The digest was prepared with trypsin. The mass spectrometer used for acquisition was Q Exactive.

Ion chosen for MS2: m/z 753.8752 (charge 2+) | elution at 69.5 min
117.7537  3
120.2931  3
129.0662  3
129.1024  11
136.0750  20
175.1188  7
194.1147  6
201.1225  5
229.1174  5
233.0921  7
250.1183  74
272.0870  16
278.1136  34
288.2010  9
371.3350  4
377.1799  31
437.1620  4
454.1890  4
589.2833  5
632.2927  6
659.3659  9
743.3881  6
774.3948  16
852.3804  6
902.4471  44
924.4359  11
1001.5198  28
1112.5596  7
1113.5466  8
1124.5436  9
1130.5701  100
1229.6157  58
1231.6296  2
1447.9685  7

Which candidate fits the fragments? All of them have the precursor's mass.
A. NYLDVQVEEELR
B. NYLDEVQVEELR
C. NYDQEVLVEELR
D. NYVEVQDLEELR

D.

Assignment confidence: 99%
Annotation: imm. Y = 136.0750 | y1 = 175.1188 | int. VE-CO = 201.1225 | int. VE = 229.1174 | a2 = 250.1183 | b2 = 278.1136 | y2 = 288.2010 | b3 = 377.1799 | y5 = 659.3659 | y6 = 774.3948 | y7 = 902.4471 | y8 = 1001.5198 | y9-H2O = 1112.5596 | y9-NH3 = 1113.5466 | y9 = 1130.5701 | y10 = 1229.6157